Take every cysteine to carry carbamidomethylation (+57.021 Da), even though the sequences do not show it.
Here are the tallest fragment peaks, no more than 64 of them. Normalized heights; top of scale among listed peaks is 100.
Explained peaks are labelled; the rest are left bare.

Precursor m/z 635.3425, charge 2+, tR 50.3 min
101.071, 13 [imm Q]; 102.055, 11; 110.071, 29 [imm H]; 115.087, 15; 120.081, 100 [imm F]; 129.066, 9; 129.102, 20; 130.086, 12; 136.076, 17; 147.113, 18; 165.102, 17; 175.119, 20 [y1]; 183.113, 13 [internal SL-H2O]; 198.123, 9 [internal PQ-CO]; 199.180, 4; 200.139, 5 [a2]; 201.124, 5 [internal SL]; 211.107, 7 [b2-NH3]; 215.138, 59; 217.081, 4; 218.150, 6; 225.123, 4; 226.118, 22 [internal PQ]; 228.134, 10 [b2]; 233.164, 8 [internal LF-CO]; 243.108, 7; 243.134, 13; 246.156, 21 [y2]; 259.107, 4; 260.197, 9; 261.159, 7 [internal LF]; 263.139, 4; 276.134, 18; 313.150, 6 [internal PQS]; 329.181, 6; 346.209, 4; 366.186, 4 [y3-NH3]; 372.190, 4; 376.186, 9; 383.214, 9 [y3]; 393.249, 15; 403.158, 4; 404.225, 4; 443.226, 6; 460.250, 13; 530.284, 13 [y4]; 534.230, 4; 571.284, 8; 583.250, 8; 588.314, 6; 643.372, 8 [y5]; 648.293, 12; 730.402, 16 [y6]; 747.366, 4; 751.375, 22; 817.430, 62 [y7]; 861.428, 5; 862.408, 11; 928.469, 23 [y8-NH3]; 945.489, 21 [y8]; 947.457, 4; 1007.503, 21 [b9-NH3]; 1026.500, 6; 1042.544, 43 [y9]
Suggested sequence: LNPQSSLFHAR
Assignment confidence: 90%
Monoisotopic mass: 1268.6626 Da
Mass error: +6.2 ppm
Share of listed intensity explained: 55%
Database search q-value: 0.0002
From protein: Putative heat shock protein 70 (Hsp70)-interacting protein (G4VJJ1)
Location: 130-140
Protein's organism: Schistosoma mansoni
Neutral mass: 1268.670 Da
Residues whose order the peaks leave open: L1-N2

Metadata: The analysed material came from Schistosoma mansoni. The study maps the proteins of the esophagus and gut of adult Schistosoma mansoni to find vaccine candidates targeted by protective immunity. Dissected esophageal fragments and male heads were compared by shotgun proteomics with the posterior third of the male body, used as a reference proteome for relative quantification. Experimental condition: material: male head; time: adult, 45 days after mouse infection; sex: male. Proteins were subjected to digestion with trypsin.